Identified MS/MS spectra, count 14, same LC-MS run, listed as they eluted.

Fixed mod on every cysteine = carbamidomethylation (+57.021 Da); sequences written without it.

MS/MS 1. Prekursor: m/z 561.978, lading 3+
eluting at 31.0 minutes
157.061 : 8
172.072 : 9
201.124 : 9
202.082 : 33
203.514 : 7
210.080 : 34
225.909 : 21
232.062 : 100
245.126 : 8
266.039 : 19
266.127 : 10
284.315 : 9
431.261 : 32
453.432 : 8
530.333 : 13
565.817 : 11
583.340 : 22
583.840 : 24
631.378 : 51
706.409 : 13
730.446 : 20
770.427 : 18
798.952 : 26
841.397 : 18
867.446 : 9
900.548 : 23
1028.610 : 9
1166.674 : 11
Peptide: SGGAFVHQGIVTVGNLK
Reliability: firm
Peak labels:
172.072 internal-GN
201.124 internal-VT
202.082 b3
266.127 internal-HQ
431.261 y4
530.333 y5
583.340 y11(2+)
583.840 y11(2+) iso1
631.378 y6
706.409 y13(2+)
730.446 y7
798.952 y16(2+)
841.397 b9
900.548 y9
1028.610 y10

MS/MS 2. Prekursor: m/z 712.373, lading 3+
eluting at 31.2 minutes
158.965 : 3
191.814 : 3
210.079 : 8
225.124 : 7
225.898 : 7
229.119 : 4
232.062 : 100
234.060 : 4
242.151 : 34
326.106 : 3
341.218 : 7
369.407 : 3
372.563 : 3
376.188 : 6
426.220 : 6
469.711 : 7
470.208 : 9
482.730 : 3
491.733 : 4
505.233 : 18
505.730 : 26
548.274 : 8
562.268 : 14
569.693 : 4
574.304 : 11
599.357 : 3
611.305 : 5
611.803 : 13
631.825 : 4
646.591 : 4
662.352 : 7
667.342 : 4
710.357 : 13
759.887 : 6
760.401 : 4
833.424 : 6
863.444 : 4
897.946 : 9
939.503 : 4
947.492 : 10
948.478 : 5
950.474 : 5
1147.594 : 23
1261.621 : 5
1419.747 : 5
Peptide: IQVEFVSANPTSSLHVGHGR
Reliability: good
Peak labels:
225.124 b2-NH3
242.151 b2
341.218 b3
376.188 internal-VEF
426.220 y4
574.304 y11(2+)
662.352 y6
710.357 y14(2+)
759.887 y15(2+)
833.424 y16(2+)
897.946 y17(2+)
947.492 y18(2+)
1147.594 y11
1261.621 y12

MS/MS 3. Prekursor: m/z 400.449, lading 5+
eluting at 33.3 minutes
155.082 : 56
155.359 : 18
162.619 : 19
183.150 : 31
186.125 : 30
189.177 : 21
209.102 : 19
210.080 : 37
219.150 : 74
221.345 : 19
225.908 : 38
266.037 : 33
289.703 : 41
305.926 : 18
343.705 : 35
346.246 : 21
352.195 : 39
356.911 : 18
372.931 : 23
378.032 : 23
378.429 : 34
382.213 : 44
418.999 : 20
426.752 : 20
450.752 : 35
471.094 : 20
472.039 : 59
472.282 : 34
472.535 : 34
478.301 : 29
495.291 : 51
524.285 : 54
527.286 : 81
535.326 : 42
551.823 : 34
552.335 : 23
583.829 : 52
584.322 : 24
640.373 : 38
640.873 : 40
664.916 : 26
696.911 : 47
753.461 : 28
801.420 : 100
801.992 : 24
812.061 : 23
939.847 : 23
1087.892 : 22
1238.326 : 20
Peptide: LPGKPLLLIHDRPM(+15.99)ILR
Reliability: good
Peak labels:
183.150 a2
495.291 y8-CH4SO(2+)
527.286 y8(2+)
583.829 y9(2+)
640.373 y10(2+)
640.873 y10(2+) iso1
664.916 y11-CH4SO(2+)
696.911 y11(2+)
753.461 y12(2+)
801.992 y13(2+)

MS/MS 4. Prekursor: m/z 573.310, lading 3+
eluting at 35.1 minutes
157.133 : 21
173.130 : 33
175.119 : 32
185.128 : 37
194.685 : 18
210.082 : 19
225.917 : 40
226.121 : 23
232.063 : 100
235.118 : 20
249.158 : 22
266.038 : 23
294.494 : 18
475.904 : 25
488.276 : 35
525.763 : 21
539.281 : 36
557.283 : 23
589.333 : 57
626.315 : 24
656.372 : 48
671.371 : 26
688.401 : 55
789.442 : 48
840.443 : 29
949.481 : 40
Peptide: IAEGSVIVCTVTGNGLK
Reliability: good
Peak labels:
157.133 a2
185.128 b2
488.276 y5
539.281 b6-H2O
557.283 b6
589.333 y6
671.371 y7-NH3
688.401 y7
789.442 y8
949.481 y9

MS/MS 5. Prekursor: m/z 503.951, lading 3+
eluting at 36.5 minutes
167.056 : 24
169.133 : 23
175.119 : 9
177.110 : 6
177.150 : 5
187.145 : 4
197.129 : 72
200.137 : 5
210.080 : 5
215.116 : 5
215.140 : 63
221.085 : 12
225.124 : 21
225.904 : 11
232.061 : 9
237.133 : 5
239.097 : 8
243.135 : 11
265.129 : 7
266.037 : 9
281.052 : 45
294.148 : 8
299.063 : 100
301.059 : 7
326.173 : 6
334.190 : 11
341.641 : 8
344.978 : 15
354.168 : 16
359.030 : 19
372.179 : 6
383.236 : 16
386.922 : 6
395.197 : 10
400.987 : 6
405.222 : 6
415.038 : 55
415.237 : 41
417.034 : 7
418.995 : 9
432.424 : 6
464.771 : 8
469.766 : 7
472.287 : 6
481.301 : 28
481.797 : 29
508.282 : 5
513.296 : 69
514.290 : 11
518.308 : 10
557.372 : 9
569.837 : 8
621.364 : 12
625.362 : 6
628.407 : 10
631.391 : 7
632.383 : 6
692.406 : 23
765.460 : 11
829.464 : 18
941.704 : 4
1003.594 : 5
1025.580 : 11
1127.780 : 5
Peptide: ELEIPVHALITM(+15.99)K
Reliability: firm
Peak labels:
215.140 a2
225.124 b2-H2O
243.135 b2
294.148 y2
334.190 internal-PVH
354.168 b3-H2O
372.179 b3
383.236 y7-CH4SO(2+)
395.197 y3
415.237 y7(2+)
464.771 y8(2+)
508.282 y4
513.296 y9(2+)
518.308 internal-PVHAL
557.372 y5-CH4SO
569.837 y10(2+)
621.364 y5
625.362 y11-H2O(2+)
628.407 y6-CH4SO
631.391 internal-PVHALI
692.406 y6
765.460 y7-CH4SO
829.464 y7
1025.580 y9

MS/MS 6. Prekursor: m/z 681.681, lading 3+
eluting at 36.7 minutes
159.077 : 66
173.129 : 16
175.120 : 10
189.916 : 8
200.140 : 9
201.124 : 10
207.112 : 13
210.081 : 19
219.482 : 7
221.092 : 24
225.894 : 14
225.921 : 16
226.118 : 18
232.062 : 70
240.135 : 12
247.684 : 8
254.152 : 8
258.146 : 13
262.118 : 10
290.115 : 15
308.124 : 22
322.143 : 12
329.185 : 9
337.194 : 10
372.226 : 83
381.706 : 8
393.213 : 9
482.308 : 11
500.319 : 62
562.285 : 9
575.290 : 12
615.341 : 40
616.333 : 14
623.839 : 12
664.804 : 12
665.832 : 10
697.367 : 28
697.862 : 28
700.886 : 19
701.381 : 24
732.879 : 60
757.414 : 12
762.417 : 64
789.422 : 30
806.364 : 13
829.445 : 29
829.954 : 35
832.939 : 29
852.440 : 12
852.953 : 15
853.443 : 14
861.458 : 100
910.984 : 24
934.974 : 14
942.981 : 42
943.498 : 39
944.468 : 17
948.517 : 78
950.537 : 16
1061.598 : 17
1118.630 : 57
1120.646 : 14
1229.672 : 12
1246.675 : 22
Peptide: SAYGSLAM(+15.99)QGLSVFDKPQK
Reliability: firm
Peak labels:
159.077 b2
173.129 internal-SL-CO
201.124 internal-SL
221.092 internal-YG
226.118 internal-PQ
258.146 y2-NH3
290.115 internal-YGS-H2O
308.124 internal-YGS
322.143 b3
329.185 internal-GSLA
372.226 y3
381.706 y6(2+)
482.308 y4-H2O
500.319 y4
615.341 y5
623.839 y11(2+)
697.367 y12(2+)
697.862 y12(2+) iso1
700.886 y13-CH4SO(2+)
701.381 y13-CH4SO(2+) iso1
732.879 y13(2+)
762.417 y6
789.422 y14(2+)
829.445 y16-CH4SO(2+)
829.954 y16-CH4SO(2+) iso1
832.939 y15(2+)
852.440 y16-H2O(2+)
861.458 y16(2+)
910.984 y17-CH4SO(2+)
942.981 y17(2+)
948.517 y8
1061.598 y9
1118.630 y10
1229.672 y11-NH3
1246.675 y11

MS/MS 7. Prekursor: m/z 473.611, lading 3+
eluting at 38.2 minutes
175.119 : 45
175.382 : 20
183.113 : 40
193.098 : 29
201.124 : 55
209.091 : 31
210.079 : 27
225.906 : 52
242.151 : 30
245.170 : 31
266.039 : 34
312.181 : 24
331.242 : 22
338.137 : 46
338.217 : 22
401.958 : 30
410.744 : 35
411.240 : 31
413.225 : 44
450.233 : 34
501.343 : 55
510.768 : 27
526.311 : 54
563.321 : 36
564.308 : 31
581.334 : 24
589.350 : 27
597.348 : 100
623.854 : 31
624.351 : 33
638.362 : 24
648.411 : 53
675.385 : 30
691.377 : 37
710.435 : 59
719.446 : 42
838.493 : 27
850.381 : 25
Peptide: QPELLQLALTHR
Reliability: firm
Peak labels:
175.119 y1
209.091 b2-NH3
242.151 internal-LQ
312.181 y2
338.137 b3-NH3
410.744 y7-H2O(2+)
411.240 y7-NH3(2+)
413.225 y3
450.233 b4-H2O
526.311 y4
563.321 b5-H2O
564.308 b5-NH3
581.334 b5
597.348 y5
691.377 b6-H2O
710.435 y6
838.493 y7

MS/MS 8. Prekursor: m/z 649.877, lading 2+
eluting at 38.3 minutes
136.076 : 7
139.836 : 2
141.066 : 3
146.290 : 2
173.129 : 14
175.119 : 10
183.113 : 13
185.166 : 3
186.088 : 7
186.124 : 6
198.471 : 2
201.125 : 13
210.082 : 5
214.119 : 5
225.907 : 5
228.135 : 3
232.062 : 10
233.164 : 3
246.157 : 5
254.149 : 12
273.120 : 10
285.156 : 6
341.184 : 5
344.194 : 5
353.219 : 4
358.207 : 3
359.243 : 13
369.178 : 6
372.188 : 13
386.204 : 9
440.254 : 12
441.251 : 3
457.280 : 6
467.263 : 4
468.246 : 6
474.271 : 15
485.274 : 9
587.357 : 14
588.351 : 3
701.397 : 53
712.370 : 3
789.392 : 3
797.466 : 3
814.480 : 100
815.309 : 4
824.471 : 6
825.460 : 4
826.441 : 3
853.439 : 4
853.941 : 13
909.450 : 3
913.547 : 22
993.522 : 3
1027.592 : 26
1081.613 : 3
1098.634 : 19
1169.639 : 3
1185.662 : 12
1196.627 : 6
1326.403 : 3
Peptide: LSANVLNIDIAR
Reliability: firm
Peak labels:
173.129 a2
175.119 y1
183.113 b2-H2O
186.088 internal-AN
186.124 internal-NV-CO
201.125 b2
214.119 internal-NV
228.135 internal-LN
246.157 y2
254.149 b3-H2O
273.120 internal-SAN
285.156 internal-ANV
358.207 a4
359.243 y3
369.178 b4-NH3
372.188 internal-SANV
386.204 b4
457.280 y8(2+)
467.263 b5-H2O
468.246 b5-NH3
474.271 y4
485.274 b5
587.357 y5
701.397 y6
797.466 y7-NH3
814.480 y7
913.547 y8
1027.592 y9
1081.613 y10-NH3
1098.634 y10
1185.662 y11

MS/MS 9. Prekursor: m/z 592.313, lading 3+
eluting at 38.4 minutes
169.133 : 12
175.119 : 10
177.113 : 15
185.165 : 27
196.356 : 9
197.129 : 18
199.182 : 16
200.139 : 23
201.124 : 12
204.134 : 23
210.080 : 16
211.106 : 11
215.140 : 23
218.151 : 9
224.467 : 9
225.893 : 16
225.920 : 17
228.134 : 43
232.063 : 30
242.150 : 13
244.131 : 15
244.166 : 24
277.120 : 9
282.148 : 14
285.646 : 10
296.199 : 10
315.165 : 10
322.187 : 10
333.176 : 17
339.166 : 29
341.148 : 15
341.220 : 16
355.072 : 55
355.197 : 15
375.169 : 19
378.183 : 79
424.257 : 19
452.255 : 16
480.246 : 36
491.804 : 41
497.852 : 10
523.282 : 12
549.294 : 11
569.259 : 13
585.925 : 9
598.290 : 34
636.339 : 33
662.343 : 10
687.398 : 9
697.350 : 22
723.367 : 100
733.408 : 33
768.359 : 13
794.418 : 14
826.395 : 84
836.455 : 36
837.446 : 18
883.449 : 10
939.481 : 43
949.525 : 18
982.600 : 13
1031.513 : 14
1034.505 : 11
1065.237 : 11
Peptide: KEPDQVEIISGVFEGK
Reliability: firm
Peak labels:
204.134 y2
244.131 internal-SGV
315.165 y3-H2O
333.176 y3
341.148 internal-PDQ
355.197 b3
480.246 y4
569.259 internal-PDQVE
598.290 b5
636.339 y6
697.350 b6
723.367 y7
826.395 b7
836.455 y8
939.481 b8
949.525 y9

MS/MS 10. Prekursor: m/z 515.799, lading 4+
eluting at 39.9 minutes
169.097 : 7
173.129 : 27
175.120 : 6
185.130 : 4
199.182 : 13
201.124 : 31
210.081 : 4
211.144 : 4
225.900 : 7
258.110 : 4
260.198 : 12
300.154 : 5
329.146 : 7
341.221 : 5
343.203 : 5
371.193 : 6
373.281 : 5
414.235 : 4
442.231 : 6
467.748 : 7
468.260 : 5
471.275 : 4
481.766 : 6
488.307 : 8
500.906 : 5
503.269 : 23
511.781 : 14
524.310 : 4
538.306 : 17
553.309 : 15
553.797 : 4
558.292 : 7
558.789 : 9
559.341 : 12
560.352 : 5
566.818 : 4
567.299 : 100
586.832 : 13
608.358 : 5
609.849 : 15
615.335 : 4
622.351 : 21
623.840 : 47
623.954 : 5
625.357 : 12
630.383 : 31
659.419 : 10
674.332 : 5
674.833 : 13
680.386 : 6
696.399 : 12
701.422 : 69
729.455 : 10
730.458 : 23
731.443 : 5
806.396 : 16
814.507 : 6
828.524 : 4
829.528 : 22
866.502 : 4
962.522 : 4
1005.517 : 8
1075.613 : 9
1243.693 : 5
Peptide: KPIAAVCHGAQLLAAADILK
Reliability: firm
Peak labels:
185.130 internal-IA
211.144 internal-PI
258.110 internal-AAD
260.198 y2
300.154 internal-ADI
329.146 internal-AAAD
371.193 internal-AADI
373.281 y3
467.748 b9(2+)
471.275 y4-NH3
488.307 y4
503.269 b10(2+)
558.292 b11-H2O(2+)
558.789 b11-NH3(2+)
559.341 y5
567.299 b11(2+)
615.335 b12-NH3(2+)
623.840 b12(2+)
630.383 y6
680.386 b13(2+)
701.422 y7
814.507 y8
1005.517 b10

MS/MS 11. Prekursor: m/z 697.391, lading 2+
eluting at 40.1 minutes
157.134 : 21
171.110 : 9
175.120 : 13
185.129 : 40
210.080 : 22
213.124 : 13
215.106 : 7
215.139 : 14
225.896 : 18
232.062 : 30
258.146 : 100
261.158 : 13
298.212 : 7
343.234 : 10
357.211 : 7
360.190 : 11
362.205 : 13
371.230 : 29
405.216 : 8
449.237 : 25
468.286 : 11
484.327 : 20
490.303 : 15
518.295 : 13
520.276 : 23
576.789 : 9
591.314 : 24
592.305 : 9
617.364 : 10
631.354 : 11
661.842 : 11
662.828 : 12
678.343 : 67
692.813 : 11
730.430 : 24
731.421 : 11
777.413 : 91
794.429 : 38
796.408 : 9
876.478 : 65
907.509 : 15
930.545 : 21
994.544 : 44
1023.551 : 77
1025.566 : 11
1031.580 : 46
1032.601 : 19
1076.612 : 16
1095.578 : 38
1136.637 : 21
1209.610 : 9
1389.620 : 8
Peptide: SGLLFVVSAASGTGK
Reliability: firm
Peak labels:
258.146 b3
343.234 a4
362.205 y4
371.230 b4
449.237 y5
490.303 a5
518.295 b5
520.276 y6
591.314 y7
617.364 b6
678.343 y8
777.413 y9
876.478 y10
1023.551 y11
1136.637 y12
Further peaks fit a co-eluting peptide: IAITSIYM(+15.99)PLVR, 2+, precursor 696.90. Ions: y1 175.120, b2 185.129, b3 298.212, y4 484.327, y6 794.429, y7 907.509, y8 994.544

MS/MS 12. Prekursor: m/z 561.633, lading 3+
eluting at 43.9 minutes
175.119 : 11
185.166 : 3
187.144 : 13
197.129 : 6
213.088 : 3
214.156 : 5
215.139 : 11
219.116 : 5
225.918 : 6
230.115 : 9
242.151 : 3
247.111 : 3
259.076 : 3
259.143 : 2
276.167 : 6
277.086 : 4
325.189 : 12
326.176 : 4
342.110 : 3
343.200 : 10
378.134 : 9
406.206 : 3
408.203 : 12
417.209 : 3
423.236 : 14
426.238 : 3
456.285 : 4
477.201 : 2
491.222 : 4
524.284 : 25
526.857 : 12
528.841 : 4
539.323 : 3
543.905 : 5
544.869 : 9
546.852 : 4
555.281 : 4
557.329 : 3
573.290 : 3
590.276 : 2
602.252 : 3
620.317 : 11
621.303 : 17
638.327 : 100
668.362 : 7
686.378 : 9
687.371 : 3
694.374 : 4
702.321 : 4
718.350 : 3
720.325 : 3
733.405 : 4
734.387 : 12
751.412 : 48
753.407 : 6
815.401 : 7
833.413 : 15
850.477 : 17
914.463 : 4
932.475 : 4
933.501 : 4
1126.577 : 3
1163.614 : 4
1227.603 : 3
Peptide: ITQLTEM(+15.99)VLNTFTR
Reliability: firm
Peak labels:
175.119 y1
187.144 a2
197.129 b2-H2O
214.156 internal-QL-CO
215.139 b2
219.116 internal-M(+15.99)V-CO
230.115 internal-TQ
242.151 internal-QL
247.111 internal-M(+15.99)V
259.076 internal-EM(+15.99)-H2O
259.143 y2-NH3
276.167 y2
277.086 internal-EM(+15.99)
325.189 b3-H2O
326.176 b3-NH3
343.200 b3
378.134 internal-TEM(+15.99)
406.206 y3-NH3
423.236 y3
456.285 b4
477.201 internal-TEM(+15.99)V
491.222 internal-LTEM(+15.99)
524.284 y4
539.323 b5-H2O
557.329 b5
620.317 y5-H2O
621.303 y5-NH3
638.327 y5
668.362 b6-H2O
686.378 b6
733.405 y6-H2O
734.387 y6-NH3
751.412 y6
815.401 b7-H2O
833.413 b7
850.477 y7
914.463 b8-H2O
932.475 b8
1163.614 y10-CH4SO
1227.603 y10

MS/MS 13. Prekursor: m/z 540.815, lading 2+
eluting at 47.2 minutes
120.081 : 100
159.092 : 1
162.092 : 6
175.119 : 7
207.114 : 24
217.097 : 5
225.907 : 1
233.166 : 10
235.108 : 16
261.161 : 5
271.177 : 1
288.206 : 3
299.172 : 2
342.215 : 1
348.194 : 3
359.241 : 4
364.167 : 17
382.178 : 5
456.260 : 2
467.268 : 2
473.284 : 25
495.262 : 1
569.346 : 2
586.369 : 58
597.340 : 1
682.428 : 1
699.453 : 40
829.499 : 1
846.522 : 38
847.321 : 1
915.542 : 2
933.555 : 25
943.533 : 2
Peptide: FSFLLNALR
Reliability: firm
Peak labels:
120.081 imm(F)
175.119 y1
207.114 a2
217.097 b2-H2O
233.166 internal-FL-CO
235.108 b2
261.161 internal-FL
271.177 y2-NH3
288.206 y2
299.172 internal-LNA
342.215 y3-NH3
348.194 internal-SFL
359.241 y3
364.167 b3-H2O
382.178 b3
456.260 y4-NH3
467.268 a4
473.284 y4
495.262 b4
569.346 y5-NH3
586.369 y5
682.428 y6-NH3
699.453 y6
829.499 y7-NH3
846.522 y7
915.542 y8-H2O
933.555 y8

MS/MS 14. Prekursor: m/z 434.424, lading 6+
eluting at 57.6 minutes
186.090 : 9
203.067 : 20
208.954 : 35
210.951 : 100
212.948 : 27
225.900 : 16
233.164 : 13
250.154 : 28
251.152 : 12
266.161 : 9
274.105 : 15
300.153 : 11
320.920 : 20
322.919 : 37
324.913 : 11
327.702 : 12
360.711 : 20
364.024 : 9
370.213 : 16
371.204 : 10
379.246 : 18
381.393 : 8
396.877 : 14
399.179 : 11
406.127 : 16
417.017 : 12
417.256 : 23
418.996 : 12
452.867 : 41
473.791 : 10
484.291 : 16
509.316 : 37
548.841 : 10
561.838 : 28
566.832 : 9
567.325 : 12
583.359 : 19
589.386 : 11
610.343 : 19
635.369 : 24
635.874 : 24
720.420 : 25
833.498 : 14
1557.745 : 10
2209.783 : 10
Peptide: HKIPIKYLEFISDAIIHVLHSK
Reliability: firm
Peak labels:
266.161 b2
274.105 internal-SDA
360.711 y6(2+)
371.204 y3
379.246 b3
417.256 y7(2+)
473.791 y8(2+)
484.291 y4
509.316 y9(2+)
561.838 b9(2+)
566.832 y10(2+)
583.359 y5
589.386 b5
610.343 y11(2+)
635.369 b10(2+)
635.874 b10(2+) iso1
720.420 y6
833.498 y7

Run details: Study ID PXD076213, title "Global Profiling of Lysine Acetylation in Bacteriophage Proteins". Proteins were cut into peptides with trypsin. Setup: Q Exactive HF, HCD.